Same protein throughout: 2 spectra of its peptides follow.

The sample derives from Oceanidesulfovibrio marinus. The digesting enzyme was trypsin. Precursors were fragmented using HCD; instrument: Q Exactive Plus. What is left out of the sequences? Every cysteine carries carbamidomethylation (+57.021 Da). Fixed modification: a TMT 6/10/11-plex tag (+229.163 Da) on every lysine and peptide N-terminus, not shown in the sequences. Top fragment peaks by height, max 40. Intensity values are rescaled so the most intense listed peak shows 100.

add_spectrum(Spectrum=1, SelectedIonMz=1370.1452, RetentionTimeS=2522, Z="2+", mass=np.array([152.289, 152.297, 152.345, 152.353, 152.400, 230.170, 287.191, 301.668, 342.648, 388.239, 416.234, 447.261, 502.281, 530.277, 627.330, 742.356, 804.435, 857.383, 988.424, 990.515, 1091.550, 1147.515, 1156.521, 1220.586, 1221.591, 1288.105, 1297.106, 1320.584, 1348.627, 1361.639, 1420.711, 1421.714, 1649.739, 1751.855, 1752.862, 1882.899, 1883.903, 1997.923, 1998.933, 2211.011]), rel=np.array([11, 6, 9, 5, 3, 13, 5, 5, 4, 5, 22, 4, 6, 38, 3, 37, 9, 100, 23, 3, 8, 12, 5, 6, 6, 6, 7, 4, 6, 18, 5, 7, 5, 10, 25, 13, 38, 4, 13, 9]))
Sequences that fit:
  GENPDDMPAYTVETGENSRPIAF | 0.99
Interpreted peaks: [(447.261, "y4"), (804.435, "y7 +NSR"), (1091.550, "y10 +TGE"), (1220.586, "y11 +E"), (1420.711, "y13 +TV"), (1751.855, "y16 +PAY"), (1882.899, "y17 +M"), (1997.923, "y18 +D"), (287.191, "b1 +G"), (416.234, "b2 +E"), (530.277, "b3 +N"), (627.330, "b4 +P"), (742.356, "b5 +D"), (857.383, "b6 +D"), (988.424, "b7 +M"), (1156.521, "b9 +PA"), (388.239, "a2"), (502.281, "a3"), (1361.639, "precursor-NH3^2+"), (230.170, "cleaved tag"), (1221.591, "y11 isotope"), (1421.714, "y13 isotope")]

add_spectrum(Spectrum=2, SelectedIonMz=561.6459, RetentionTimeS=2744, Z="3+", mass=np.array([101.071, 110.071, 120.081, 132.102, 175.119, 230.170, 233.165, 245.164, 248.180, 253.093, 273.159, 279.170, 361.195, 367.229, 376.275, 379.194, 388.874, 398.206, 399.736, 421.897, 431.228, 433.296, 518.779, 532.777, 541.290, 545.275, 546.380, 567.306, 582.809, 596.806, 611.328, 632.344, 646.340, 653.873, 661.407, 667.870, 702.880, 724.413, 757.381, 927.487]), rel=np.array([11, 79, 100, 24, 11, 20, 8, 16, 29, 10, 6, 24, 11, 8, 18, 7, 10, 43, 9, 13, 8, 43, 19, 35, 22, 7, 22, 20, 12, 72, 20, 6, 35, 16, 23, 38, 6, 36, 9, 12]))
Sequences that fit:
  HFQDLGHQVIFL | 0.99
Interpreted peaks: [(132.102, "y1 +L"), (279.170, "y2 +F"), (367.229, "b1 +H"), (757.381, "b4 +FQD"), (379.194, "b4^2+"), (927.487, "b6 +LG"), (532.777, "b7^2+ +H"), (596.806, "b8^2+ +Q"), (646.340, "b9^2+ +V"), (702.880, "b10^2+ +I"), (101.071, "imm(Q)"), (110.071, "imm(H)"), (120.081, "imm(F)"), (230.170, "cleaved tag")]

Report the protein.
Tyrosine--tRNA ligase (tyrS, A0A6P1ZFN9).

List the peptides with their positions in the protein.
HFQDLGHQVIFL (53-64), GENPDDMPAYTVETGENSRPIAF (313-335).

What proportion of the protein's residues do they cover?
Sequence coverage: 35/391 residues, 9%.